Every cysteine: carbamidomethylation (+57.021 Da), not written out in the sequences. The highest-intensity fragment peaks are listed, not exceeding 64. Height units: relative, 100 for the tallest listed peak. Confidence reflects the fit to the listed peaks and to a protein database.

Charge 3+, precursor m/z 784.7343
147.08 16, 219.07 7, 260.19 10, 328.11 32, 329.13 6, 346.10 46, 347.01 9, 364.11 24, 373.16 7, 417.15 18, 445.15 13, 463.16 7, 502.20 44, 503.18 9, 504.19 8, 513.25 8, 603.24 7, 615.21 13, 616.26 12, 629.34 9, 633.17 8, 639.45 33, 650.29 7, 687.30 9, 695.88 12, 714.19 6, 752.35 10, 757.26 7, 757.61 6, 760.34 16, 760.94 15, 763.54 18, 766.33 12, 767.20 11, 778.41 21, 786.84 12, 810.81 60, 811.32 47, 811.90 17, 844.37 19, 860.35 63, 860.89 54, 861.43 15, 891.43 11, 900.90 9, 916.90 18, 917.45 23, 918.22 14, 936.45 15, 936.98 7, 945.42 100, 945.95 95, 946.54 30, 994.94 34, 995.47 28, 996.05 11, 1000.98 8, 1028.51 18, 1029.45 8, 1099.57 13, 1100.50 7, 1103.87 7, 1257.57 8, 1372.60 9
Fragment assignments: 147.08 y1+ | 260.19 y2+ | 373.16 y3+ | 650.29 y5+ | 778.41 y6+ | 891.43 y7+ | 1028.51 y8+ | 1099.57 y9+ | 1257.57 y11+ | 629.34 y11++ | 1372.60 y12+ | 687.30 y12++ | 810.81 y14++ | 860.35 y15++ | 917.45 y16++ | 945.42 y17++ | 994.94 y18++ | 364.11 b3+ | 463.16 b4+ | 633.17 b6+ | 936.45 y17-H2O++ | 346.10 b3-H2O+ | 445.15 b4-H2O+ | 502.20 b5-H2O+ | 615.21 b6-H2O+ | 714.19 b7-H2O+ | 760.34 y13++ or y6-H2O+ | 503.18 b5-H2O+ isotope | 1029.45 y8+ isotope | 1100.50 y9+ isotope
Peptide call: ESM[Oxidation]VGLVTFDSAAHIQNYLIK
Reliability: 99%
Could also be: none
Chemical formula: C105H166N26O33S; Monoisotopic mass: 2351.1831 Da; Error: -0.9 ppm; Precursor neutral mass: 2351.181 Da

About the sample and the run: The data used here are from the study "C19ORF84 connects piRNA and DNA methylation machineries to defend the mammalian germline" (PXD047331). This sample is of Mus musculus origin. Protease for the digest: trypsin. Precursors were fragmented using HCD; instrument: Orbitrap Fusion Lumos. Fragment m/z values are accurate only to about 0.5.